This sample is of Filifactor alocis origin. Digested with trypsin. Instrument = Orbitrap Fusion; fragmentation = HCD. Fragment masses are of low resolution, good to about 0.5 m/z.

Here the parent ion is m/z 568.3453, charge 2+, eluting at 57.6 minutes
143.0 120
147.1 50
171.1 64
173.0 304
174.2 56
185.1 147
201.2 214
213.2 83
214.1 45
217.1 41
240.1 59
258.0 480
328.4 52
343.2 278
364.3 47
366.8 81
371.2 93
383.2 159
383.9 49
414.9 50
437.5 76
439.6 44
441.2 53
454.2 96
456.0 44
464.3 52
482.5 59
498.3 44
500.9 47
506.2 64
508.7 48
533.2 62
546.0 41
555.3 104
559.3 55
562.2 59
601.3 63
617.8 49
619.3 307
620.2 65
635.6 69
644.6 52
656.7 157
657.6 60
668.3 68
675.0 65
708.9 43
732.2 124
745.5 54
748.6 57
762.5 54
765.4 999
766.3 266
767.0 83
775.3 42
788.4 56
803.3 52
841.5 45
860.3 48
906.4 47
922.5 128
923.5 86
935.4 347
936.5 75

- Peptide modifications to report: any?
  No, there is none to report.

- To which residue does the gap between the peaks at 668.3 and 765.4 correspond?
  The spacing of 97.1 matches proline (P), whose residue mass is 97.1.

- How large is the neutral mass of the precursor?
  A neutral mass of 1134.676 Da follows from (m/z − 1.00728) × 2.

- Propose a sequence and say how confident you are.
  SIGIPTLGHIK
P(correct): 98%

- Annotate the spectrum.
  147.1	y_1 +K
454.2	y_4 +GHI
668.3	y_6 +TL
765.4	y_7 +P
383.2	y_7++
935.4	y_9 +GI
201.2	b_2 +SI
258.0	b_3 +G
371.2	b_4 +I
240.1	b_3-H2O
173.0	a_2
343.2	a_4
559.3	prec-H2O++
766.3	y_7 M+1
936.5	y_9 M+1